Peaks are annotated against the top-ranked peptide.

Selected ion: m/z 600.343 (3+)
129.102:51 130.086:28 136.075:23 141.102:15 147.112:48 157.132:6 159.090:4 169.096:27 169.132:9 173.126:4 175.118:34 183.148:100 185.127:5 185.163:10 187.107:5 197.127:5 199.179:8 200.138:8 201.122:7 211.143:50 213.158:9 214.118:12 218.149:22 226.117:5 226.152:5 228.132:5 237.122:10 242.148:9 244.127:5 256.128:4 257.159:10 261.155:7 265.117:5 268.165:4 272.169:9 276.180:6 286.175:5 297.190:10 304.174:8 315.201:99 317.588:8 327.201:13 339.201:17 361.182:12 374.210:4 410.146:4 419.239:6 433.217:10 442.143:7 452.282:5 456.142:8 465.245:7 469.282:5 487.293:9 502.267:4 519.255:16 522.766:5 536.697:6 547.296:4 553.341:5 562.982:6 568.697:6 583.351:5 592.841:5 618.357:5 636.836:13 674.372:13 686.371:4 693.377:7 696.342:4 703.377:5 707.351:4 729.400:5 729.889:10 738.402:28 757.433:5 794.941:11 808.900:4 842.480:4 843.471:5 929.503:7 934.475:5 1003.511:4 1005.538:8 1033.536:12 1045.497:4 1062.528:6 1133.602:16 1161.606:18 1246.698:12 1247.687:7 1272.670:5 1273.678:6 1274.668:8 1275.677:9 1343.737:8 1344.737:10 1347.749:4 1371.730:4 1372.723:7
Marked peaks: 147.112: y1+ +K, 218.149: y2+ +A, 315.201: y3+ +P, 929.503: y9+, 592.841: y11++ +VR, 1347.749: y12+ +Y, 674.372: y12++, 738.402: y13++ +Q, 794.941: y14++ +I, 843.471: y15++ +P, 211.143: b2+ +IP, 452.282: b4+ +IQ, 693.377: b12++, 129.102: y1-H2O+, 130.086: y1-NH3+, 200.138: y2-H2O+, 201.122: y2-NH3+, 297.190: y3-H2O+, 729.400: y13-H2O++, 729.889: y13-NH3++, 183.148: a2+, 141.102: internal PA-CO, 169.096: internal PA, 169.132: internal VP-CO, 197.127: internal VP, 237.122: internal TY-CO, 242.148: internal IQ, 265.117: internal TY, 268.165: internal VPA, 339.201: internal PIQ, 419.239: internal YVR, 502.267: internal PIQY, 547.296: internal QYVR, 757.433: internal PIQYVR, 136.075: imm. Y
Sequence: IPIQYVRPPTYGVPAK
Probability correct: 99%
Molecular formula: C86H135N21O21; Calculated monoisotopic mass: 1798.0141 Da; Share of listed intensity explained: 57%; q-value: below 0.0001; From protein: Protein argonaute (NITMOv2_3729, A0A0K2GGQ5); Taxon: Nitrospira moscoviensis; Residues the ladder does not order: V6-R7, P8-G12

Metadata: Biological source: Nitrospira moscoviensis. Experimental condition: run type: fraction series; strain: M-1; genome: NZ_CP011801.1; material: cells; medium: NOB mineral salts medium with nitrite; setting: membrane bioreactor, steady state; extract: soluble protein fraction, high pH reversed-phase fractionated; fraction: high pH fraction 6. The digestion used trypsin. MS instrument: Q Exactive.